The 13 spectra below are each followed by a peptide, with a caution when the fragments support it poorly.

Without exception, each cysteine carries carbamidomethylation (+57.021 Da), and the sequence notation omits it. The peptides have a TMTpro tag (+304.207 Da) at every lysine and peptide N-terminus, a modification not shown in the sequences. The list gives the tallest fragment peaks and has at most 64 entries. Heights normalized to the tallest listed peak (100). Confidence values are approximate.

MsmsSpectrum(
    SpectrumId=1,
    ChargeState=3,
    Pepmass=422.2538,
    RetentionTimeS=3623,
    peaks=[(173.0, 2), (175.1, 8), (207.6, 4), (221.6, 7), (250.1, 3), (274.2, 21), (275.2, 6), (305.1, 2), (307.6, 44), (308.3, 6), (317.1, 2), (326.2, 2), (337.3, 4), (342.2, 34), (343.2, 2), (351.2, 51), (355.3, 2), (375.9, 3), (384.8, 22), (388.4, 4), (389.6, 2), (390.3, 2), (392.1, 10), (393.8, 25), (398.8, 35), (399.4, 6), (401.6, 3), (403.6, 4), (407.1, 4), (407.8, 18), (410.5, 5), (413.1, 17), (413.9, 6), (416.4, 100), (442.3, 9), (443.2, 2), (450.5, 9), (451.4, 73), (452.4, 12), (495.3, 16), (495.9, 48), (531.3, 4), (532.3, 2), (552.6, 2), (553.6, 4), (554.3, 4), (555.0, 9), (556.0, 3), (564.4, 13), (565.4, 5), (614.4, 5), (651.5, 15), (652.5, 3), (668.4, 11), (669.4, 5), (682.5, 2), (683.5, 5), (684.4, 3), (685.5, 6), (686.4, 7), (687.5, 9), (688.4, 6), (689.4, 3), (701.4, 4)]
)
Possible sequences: no confident match

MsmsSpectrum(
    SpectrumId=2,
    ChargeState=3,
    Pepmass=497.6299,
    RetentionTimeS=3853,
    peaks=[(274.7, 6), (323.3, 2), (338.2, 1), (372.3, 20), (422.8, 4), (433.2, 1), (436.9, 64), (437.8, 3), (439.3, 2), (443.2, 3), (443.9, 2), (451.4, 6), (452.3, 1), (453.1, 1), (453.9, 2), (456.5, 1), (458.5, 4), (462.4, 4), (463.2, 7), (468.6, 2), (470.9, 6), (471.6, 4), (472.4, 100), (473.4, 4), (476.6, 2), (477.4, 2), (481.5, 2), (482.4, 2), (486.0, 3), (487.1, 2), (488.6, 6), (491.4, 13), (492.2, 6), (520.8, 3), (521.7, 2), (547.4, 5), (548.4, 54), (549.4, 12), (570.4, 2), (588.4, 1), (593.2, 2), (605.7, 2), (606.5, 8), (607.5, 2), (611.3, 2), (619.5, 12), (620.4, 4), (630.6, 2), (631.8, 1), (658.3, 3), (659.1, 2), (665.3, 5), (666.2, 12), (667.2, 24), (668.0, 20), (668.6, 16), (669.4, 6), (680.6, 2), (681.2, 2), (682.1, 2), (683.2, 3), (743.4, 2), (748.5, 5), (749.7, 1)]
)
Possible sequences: {"STLHEAPK": 0.75}
Fragment assignments: 372.3 (b4 2+); 436.9 (b5 2+); 451.4 (y1); 452.3 (y1 M+1); 472.4 (b6 2+); 548.4 (y2); 549.4 (y2 M+1); 606.5 (b3); 607.5 (b3 M+1); 619.5 (y3); 620.4 (y3 M+1); 743.4 (b4); 748.5 (y4); 749.7 (y4 M+1)

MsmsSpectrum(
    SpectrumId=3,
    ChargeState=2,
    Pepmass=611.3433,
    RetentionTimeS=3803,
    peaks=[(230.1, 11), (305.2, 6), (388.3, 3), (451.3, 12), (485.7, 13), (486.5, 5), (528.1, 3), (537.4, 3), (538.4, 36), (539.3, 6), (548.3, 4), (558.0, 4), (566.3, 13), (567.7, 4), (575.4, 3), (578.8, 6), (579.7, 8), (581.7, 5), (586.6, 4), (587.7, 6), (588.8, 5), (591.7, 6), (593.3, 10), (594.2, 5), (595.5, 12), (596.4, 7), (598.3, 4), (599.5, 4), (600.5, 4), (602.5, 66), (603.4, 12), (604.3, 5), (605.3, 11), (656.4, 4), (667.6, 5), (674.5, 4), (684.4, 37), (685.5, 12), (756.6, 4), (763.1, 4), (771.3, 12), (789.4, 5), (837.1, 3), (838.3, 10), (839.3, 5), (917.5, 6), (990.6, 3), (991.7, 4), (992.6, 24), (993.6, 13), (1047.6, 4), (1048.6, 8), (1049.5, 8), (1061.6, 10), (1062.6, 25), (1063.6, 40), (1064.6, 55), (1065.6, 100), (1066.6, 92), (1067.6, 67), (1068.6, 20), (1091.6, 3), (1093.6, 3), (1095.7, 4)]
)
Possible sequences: none found

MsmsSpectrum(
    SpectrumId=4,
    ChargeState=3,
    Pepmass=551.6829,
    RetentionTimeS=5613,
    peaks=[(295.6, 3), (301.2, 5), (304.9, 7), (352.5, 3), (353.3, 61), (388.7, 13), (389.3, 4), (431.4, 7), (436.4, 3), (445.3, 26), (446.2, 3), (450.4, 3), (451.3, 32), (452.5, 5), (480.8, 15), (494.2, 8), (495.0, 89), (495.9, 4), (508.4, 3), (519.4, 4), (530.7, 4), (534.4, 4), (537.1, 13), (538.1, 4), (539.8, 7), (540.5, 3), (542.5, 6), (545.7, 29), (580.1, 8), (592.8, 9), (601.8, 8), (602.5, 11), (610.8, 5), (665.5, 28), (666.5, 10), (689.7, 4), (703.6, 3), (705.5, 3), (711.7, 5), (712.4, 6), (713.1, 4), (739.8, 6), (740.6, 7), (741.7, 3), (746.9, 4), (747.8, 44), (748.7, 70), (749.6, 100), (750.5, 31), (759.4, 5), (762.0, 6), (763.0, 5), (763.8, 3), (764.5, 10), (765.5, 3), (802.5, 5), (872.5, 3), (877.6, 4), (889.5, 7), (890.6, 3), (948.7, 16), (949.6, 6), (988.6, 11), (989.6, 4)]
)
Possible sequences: {"REDALVLTK": 0.75}
Fragment assignments: 353.3 (b3 2+); 388.7 (b4 2+); 445.3 (b5 2+); 451.3 (y1); 452.5 (y1 M+1); 495.0 (b6 2+); 534.4 (y2-H2O); 545.7 (precursor-H2O 3+); 592.8 (b8-H2O 2+); 601.8 (b8 2+); 665.5 (y3); 666.5 (y3 M+1); 705.5 (b3); 764.5 (y4); 765.5 (y4 M+1); 877.6 (y5); 889.5 (b5); 890.6 (b5 M+1); 948.7 (y6); 949.6 (y6 M+1); 988.6 (b6); 989.6 (b6 M+1)

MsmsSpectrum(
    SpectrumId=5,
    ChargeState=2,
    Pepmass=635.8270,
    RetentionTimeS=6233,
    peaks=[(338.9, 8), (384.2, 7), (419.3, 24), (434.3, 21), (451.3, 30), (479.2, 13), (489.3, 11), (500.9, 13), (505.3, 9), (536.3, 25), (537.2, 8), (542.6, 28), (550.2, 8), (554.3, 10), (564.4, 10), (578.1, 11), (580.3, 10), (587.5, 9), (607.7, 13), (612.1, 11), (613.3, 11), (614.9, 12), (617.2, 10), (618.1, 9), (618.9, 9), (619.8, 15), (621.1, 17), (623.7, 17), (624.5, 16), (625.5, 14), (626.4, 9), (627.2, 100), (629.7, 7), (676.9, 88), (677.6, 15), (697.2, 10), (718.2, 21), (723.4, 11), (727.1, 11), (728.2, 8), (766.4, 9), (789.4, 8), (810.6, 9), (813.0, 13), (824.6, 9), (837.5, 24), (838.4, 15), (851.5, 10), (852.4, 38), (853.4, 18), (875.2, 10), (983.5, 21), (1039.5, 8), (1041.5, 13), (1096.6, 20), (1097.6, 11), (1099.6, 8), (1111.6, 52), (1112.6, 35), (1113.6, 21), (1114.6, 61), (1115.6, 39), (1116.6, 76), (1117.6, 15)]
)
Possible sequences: {"EAMSEMLR": 0.70}
Fragment assignments: 384.2 (y6 2+); 419.3 (y3); 434.3 (b1); 505.3 (b2); 627.2 (precursor-H2O 2+); 723.4 (b4); 766.4 (y6); 837.5 (y7); 838.4 (y7 M+1); 852.4 (b5); 853.4 (b5 M+1); 983.5 (b6); 1096.6 (b7); 1097.6 (b7 M+1)

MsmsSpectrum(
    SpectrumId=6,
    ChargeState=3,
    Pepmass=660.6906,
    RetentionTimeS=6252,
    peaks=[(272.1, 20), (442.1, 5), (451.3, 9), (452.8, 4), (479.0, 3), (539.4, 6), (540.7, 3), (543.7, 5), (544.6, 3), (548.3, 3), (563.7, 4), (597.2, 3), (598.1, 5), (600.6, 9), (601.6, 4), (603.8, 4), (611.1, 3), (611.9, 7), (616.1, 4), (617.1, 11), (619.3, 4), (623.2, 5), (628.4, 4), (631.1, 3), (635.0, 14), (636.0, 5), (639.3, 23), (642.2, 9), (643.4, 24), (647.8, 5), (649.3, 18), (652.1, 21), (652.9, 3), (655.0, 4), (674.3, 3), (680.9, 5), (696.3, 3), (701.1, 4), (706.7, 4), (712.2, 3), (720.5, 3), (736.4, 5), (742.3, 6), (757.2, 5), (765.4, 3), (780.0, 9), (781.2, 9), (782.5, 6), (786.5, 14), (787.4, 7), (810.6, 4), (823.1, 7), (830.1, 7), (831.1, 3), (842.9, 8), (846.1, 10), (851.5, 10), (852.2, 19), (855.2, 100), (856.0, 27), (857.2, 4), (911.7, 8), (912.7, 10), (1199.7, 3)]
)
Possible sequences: unassigned

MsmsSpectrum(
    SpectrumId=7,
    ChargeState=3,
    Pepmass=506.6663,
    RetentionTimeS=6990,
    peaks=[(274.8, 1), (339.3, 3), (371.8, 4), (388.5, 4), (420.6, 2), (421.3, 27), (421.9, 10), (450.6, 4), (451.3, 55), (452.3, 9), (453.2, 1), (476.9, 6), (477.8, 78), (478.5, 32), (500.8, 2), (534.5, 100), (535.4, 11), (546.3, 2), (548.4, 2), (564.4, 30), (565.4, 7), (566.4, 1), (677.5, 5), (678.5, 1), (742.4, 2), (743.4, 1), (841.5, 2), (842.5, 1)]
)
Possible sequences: {"IFIYILK": 0.60, "IFIIYLK": 0.15}
Two adjacent residues could be the other way round.
Fragment assignments for the leading candidate: 339.3 (y3 2+); 451.3 (y1); 452.3 (y1 M+1); 477.8 (b5 2+ or y5 2+); 500.8 (precursor-H2O 3+); 534.5 (b6 2+); 564.4 (y2); 677.5 (y3); 841.5 (b4); 842.5 (b4 M+1)

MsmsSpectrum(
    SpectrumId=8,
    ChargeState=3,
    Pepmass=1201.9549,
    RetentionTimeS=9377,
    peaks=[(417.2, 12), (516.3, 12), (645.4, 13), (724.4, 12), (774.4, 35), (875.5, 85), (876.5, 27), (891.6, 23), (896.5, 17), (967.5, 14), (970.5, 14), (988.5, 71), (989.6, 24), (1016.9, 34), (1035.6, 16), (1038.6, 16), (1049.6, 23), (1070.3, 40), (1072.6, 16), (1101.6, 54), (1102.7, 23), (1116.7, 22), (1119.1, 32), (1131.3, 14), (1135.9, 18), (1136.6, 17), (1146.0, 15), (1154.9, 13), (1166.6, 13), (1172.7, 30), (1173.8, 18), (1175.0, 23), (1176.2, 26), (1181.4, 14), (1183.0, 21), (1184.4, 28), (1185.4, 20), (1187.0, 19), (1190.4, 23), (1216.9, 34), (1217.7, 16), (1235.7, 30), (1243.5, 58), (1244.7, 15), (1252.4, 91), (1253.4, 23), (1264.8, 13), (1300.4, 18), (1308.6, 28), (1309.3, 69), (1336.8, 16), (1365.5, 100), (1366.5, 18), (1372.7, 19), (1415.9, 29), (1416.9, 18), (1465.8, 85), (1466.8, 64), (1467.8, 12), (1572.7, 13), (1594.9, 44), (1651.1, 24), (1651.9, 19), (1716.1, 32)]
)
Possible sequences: no peptide assigned

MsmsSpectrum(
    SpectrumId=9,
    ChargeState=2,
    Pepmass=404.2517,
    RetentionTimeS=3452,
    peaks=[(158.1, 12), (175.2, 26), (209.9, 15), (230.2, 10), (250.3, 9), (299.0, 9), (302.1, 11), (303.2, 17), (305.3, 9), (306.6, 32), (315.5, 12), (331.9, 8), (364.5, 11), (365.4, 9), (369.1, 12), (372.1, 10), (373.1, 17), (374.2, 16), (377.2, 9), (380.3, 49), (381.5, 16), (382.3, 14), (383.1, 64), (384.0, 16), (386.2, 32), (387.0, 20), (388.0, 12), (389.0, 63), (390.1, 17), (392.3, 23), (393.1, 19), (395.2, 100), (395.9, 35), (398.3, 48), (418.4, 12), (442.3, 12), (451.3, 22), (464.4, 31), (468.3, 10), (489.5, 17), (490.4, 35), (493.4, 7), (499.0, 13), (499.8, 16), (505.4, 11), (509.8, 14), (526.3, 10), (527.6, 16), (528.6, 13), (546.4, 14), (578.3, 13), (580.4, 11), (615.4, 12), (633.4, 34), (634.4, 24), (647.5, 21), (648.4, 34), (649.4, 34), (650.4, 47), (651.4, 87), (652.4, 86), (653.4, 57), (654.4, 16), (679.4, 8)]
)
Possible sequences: unidentified

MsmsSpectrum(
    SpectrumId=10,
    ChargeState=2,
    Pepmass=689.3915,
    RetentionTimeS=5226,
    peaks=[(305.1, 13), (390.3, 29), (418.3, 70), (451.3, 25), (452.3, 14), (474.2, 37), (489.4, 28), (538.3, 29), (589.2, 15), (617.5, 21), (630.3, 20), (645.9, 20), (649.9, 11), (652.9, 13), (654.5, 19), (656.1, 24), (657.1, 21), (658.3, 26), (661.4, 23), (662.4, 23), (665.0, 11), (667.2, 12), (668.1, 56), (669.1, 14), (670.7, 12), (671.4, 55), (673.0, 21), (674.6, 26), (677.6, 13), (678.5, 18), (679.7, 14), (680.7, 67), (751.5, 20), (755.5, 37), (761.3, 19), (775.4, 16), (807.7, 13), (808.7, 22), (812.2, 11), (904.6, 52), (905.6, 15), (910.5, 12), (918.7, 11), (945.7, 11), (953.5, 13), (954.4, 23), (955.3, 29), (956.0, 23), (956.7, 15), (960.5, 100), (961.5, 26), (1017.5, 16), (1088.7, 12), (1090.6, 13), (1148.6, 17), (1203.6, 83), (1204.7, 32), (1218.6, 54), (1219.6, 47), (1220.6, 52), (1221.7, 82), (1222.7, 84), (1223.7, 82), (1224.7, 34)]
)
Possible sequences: {"IAQSAELADR": 0.95}
Modifications: only the fixed ones; Molecular formula: C52[13C]7H101N15[15N]2O20; Error: +7.3 ppm; Explained intensity: 33%; Protein's organism: Homo sapiens
Fragment assignments: 390.3 (a1); 418.3 (b1); 474.2 (y4); 489.4 (b2); 617.5 (b3); 680.7 (precursor-H2O 2+); 761.3 (y7); 775.4 (b5); 904.6 (b6); 905.6 (b6 M+1); 960.5 (y9); 961.5 (y9 M+1); 1017.5 (b7); 1088.7 (b8); 1203.6 (b9); 1204.7 (b9 M+1)

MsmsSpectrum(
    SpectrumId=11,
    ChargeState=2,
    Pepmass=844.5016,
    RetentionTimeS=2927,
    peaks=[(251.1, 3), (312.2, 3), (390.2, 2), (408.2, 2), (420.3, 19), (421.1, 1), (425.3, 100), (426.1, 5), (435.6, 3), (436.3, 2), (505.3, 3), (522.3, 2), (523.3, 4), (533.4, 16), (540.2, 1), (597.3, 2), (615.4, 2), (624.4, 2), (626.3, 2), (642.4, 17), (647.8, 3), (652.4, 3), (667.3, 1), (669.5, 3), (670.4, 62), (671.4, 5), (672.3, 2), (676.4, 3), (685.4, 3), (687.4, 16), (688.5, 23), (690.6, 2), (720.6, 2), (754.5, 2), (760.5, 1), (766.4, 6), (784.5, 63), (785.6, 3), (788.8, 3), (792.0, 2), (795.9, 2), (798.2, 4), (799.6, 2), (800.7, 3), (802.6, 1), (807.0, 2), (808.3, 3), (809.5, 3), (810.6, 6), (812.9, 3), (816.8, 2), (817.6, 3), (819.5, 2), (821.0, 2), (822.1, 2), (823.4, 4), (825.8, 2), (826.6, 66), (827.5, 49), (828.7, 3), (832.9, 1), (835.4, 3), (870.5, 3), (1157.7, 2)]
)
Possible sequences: unassigned

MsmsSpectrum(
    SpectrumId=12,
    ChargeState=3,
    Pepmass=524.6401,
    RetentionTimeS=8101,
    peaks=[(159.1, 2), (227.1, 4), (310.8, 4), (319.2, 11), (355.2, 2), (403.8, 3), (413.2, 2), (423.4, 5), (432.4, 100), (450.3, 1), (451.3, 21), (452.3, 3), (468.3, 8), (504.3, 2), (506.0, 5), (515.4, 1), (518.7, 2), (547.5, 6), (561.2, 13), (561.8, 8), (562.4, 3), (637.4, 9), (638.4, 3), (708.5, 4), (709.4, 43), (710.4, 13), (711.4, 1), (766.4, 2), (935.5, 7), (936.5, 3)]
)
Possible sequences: {"SGLFPEWK": 0.90}
Modifications: only the fixed ones; Molecular formula: C63[13C]14H116N12[15N]4O18; Error: -1.3 ppm; Explained intensity: 86%
Fragment assignments: 159.1 (immonium W); 319.2 (y2 2+); 403.8 (b5 2+); 423.4 (y4-H2O 2+); 432.4 (y4 2+); 451.3 (y1); 452.3 (y1 M+1); 468.3 (b6 2+); 506.0 (y5 2+); 561.2 (b7 2+); 637.4 (y2); 638.4 (y2 M+1); 709.4 (b4); 710.4 (b4 M+1); 766.4 (y3); 935.5 (b6); 936.5 (b6 M+1)

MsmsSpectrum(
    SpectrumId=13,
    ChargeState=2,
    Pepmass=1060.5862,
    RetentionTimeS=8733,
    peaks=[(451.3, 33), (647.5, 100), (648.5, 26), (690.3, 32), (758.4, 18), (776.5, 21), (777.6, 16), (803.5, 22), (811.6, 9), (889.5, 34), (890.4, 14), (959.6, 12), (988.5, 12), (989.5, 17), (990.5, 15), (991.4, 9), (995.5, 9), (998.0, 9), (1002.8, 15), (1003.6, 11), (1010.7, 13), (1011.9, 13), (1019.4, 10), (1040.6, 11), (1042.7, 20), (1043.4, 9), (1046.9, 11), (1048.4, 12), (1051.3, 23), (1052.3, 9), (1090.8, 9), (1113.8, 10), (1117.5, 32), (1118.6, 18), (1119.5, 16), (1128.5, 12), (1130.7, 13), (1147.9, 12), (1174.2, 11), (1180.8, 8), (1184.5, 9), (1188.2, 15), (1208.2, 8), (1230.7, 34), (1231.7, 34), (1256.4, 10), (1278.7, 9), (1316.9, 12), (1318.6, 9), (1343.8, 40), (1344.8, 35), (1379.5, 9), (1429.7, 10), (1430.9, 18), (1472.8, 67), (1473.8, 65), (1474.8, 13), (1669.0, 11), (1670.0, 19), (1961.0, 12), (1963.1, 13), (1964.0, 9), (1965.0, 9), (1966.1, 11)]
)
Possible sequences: unidentified

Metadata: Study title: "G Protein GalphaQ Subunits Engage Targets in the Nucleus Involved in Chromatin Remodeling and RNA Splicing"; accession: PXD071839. Origin (species): Homo sapiens. Biotin labeling (500 µM, 1 h), streptavidin pulldown, on-bead trypsin digestion, TMT10plex labeling, high-pH reversed-phase fractionation into 8 fractions; nano-LC C18 on Orbitrap Fusion with multinotch SPS-MS3; Proteome Discoverer 2.4. Sample details: strain: HEK293A; material: cells; extract: streptavidin pulldown of biotinylated proteins; multiplexed conditions: Galphaq(Q209L)-TurboID, Galphaq(wild type)-TurboID, TurboID-CaaX control. Proteins were subjected to digestion with trypsin. Note that the data were acquired on Orbitrap Fusion with CID fragmentation. Low-resolution MS/MS; allow 0.5 m/z on fragment masses.